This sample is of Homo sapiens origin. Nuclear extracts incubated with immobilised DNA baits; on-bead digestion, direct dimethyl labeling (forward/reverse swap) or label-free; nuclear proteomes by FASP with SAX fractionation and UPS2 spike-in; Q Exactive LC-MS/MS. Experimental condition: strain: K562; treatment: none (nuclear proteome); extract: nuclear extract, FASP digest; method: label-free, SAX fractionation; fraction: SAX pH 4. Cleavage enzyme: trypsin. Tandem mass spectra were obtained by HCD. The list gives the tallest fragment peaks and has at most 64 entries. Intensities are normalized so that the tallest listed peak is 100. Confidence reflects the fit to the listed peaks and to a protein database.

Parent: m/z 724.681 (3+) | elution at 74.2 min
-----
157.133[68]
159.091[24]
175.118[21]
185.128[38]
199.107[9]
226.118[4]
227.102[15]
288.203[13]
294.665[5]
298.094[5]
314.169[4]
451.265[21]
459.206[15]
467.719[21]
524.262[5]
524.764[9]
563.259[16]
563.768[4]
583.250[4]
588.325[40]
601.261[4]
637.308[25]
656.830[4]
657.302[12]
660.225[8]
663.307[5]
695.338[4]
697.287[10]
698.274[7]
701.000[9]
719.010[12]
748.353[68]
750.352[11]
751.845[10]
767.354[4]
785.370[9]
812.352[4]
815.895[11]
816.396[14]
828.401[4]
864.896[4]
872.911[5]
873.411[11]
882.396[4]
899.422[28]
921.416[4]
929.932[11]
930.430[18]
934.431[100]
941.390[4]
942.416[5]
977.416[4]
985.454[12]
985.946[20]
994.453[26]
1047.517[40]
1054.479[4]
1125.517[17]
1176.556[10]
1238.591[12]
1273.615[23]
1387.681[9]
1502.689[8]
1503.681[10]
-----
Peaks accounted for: 175.118 = y1, 288.203 = y2, 451.265 = y3, 588.325 = y4, 294.665 = y4^2, 748.353 = y5, 934.431 = y6, 467.719 = y6^2, 1047.517 = y7, 524.262 = y7^2, 1176.556 = y8, 1273.615 = y9, 637.308 = y9^2, 1502.689 = y11, 751.845 = y11^2, 815.895 = y12^2, 872.911 = y13^2, 929.932 = y14^2, 994.453 = y15^2, 663.307 = y15^3, 701.000 = y16^3, 185.128 = b2, 314.169 = b3, 785.370 = b7, 899.422 = b8, 1125.517 = b10, 563.259 = b10^2, 1238.591 = b11, 459.206 = y6-17^2, 921.416 = y14-17^2, 985.454 = y15-18^2, 985.946 = y15-17^2, 882.396 = b8-17, 157.133 = a2, 719.010 = precursor-17^3, 199.107 = int PE-28, 227.102 = int PE, 298.094 = int C(cam)H, 159.091 = imm. W, 816.396 = y12^2 M+1, 930.430 = y14^2 M+1, 1503.681 = y11 M+1
Candidate: ALENNKDNPEIWC(cam)HYLR
ID confidence: 99%
Molecular formula: C95H142N28O29S; Calculated mass: 2171.0218 Da; Matched intensity: 86%; Measured neutral mass: 2171.021 Da